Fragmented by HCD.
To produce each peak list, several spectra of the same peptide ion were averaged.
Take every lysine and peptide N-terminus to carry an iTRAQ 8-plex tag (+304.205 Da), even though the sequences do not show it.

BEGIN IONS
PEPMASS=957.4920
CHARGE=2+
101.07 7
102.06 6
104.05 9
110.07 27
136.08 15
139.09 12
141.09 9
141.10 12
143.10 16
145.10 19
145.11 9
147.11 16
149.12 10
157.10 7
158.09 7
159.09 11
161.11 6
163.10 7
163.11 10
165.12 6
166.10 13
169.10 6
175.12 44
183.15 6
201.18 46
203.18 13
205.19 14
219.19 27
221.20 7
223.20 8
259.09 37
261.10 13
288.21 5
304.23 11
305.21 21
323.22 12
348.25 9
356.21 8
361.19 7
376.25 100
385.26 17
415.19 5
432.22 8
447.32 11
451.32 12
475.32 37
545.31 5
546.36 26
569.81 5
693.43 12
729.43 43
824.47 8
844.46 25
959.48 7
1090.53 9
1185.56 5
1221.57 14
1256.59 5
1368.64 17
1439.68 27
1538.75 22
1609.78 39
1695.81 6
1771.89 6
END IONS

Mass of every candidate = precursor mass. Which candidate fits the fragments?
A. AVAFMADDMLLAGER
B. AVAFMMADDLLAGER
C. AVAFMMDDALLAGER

AVAFMMDDALLAGER, candidate C.

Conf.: confident, 99%
Identified fragments:
- imm E, 102.06
- imm M, 104.05
- y1-NH3, 158.09
- y1, 175.12
- cleaved tag, 305.21
- a1, 348.25
- y7-H2O++, 356.21
- y3, 361.19
- b1, 376.25
- y4-NH3, 415.19
- y4, 432.22
- a2, 447.32
- b2, 475.32
- y5, 545.31
- b3, 546.36
- b4, 693.43
- y7, 729.43
- b5, 824.47
- y8, 844.46
- y9, 959.48
- y10, 1090.53
- b8, 1185.56
- y11, 1221.57
- b9, 1256.59
- y12, 1368.64
- y13, 1439.68
- y14, 1538.75